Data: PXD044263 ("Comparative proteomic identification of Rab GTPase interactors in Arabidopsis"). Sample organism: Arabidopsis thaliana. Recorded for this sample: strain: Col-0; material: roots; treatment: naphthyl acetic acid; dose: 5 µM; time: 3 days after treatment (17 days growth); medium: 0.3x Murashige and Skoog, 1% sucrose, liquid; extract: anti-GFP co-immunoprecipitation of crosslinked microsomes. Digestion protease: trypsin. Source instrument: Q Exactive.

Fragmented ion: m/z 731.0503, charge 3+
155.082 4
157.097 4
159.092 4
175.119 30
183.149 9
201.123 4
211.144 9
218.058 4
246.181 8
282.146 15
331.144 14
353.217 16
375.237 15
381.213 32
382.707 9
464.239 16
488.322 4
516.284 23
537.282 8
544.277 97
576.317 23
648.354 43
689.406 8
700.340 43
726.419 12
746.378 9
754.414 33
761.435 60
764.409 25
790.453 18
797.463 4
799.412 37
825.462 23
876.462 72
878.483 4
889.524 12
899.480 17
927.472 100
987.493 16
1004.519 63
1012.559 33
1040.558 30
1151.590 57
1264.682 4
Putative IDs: {"YPARPDVQIFQDLC(cam)LSIR": "99%"}
Modified residues: carbamidomethylation on C14 | Explained intensity: 61% | Bond coverage: 11 of 17 | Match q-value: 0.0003 | Measured neutral mass: 2190.129 Da | Residues whose order the peaks leave open: Y1-D6, S16-I17
Annotated peaks:
155.082 4 unassigned
157.097 4 unassigned
159.092 4 unassigned
175.119 30 y1
183.149 9 unassigned
201.123 4 internal-LS
211.144 9 unassigned
218.058 4 unassigned
246.181 8 unassigned
282.146 15 unassigned
331.144 14 unassigned
353.217 16 unassigned
375.237 15 y3
381.213 32 unassigned
382.707 9 unassigned
464.239 16 b8²⁺
488.322 4 y4
516.284 23 unassigned
537.282 8 internal-PARPD
544.277 97 unassigned
576.317 23 unassigned
648.354 43 y5
689.406 8 unassigned
700.340 43 b6
726.419 12 unassigned
746.378 9 unassigned
754.414 33 unassigned
761.435 60 y6
764.409 25 unassigned
790.453 18 unassigned
797.463 4 unassigned
799.412 37 b7
825.462 23 unassigned
876.462 72 y7
878.483 4 unassigned
889.524 12 unassigned
899.480 17 a8
927.472 100 b8
987.493 16 y8-NH3
1004.519 63 y8
1012.559 33 a9
1040.558 30 b9
1151.590 57 y9
1264.682 4 y10